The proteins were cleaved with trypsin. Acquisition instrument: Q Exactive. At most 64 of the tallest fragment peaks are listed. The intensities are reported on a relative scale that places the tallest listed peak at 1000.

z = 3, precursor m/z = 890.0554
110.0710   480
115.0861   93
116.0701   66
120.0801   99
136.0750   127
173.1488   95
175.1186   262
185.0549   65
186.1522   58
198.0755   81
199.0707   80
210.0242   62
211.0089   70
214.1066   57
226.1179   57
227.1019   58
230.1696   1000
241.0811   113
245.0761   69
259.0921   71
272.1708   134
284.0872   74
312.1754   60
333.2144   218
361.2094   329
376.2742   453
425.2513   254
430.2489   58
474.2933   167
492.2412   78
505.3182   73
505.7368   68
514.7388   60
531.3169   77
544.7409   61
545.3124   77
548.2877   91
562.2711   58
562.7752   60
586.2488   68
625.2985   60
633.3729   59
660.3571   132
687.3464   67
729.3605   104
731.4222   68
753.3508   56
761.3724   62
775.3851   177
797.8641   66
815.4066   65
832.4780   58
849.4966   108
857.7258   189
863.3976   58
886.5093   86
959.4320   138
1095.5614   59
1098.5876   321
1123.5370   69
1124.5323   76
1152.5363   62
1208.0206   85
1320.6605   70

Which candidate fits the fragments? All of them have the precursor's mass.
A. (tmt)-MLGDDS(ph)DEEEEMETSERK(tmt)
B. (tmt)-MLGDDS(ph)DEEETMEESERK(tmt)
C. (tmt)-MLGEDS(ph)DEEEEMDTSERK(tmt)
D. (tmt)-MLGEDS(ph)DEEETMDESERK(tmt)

C, i.e. (tmt)-MLGEDS(ph)DEEEEMDTSERK(tmt). How many b and y ions match? 7 for A, 5 for B, 10 for C and 6 for D.

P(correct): 98%
Interpreted peaks: intact tag 230.1696, a1+ 333.2144, b1+ 361.2094, y1+ 376.2742, y5++ 425.2513, b2+ 474.2933, b3+ 531.3169, y7++ 548.2877, b4+ 660.3571, y4-NH3+ 731.4222, b5+ 775.3851, y11-NH3++ 797.8641, y5-NH3+ 832.4780, y5+ 849.4966, b7-H3PO4+ 959.4320, y7+ 1095.5614